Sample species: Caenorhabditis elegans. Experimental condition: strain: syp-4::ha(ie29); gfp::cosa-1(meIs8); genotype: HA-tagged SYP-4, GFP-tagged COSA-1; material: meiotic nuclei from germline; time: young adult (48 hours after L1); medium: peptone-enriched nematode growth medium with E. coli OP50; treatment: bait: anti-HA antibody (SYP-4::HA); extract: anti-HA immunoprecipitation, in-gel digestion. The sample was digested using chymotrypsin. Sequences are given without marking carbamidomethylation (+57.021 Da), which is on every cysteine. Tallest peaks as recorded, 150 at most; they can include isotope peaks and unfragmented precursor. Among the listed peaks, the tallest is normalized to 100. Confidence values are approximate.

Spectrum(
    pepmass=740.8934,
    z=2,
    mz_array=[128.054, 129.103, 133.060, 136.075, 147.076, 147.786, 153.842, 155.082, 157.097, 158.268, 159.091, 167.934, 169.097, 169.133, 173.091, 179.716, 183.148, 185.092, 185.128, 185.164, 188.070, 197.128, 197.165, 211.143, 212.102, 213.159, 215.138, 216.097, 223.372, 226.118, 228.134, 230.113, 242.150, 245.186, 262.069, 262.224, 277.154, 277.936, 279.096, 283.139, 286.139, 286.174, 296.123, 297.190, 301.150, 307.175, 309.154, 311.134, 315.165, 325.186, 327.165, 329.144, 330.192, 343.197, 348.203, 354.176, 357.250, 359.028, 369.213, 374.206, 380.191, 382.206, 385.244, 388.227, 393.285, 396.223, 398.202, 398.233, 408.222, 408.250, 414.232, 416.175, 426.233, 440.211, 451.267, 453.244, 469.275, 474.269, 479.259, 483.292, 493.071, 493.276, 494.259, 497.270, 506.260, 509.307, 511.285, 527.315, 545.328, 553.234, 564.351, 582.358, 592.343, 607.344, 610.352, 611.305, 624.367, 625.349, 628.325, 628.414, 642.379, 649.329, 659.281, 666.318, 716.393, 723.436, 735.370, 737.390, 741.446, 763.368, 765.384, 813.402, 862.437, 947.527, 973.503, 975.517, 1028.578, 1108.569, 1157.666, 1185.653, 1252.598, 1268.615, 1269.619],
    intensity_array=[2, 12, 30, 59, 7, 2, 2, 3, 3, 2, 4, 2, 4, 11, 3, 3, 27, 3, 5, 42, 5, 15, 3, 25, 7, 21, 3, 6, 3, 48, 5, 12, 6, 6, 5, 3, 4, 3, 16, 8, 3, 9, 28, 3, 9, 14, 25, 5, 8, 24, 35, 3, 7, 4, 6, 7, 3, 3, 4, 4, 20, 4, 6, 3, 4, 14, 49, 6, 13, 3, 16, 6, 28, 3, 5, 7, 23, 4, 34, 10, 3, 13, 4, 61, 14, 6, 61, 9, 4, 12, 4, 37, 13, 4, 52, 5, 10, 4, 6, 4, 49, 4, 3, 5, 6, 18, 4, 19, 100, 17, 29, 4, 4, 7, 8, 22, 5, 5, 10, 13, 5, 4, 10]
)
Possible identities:
1) VLNTEAHPLPIYN | almost certain
Modifications: none
Molecular formula: C68H105N17O20
Monoisotopic mass: 1479.7722 Da
Precursor error: +0.0 ppm
Share of listed intensity explained: 25%
Cleavages seen: 7 of 12
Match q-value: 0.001
Organism: Caenorhabditis elegans
Order taken from the database: V1-L2, N3-A6, P10-I11
Matched peaks: Y immonium (136.075), a2 (185.164), b9-18^2 (479.259), y1 (133.060), b7 (765.384), y2 (296.123), b9 (975.517), b2 (213.159), a7 (737.390), y2-17 (279.096), y4 (506.260), b11 (1185.653), a11 (1157.666), a9 (947.527), y6 (716.393), int(HPL) (348.203), int(NTEA) (416.175), b6 (628.325), b6-17 (611.305), int(PIY) (374.206), b8 (862.437), y11 (1268.615)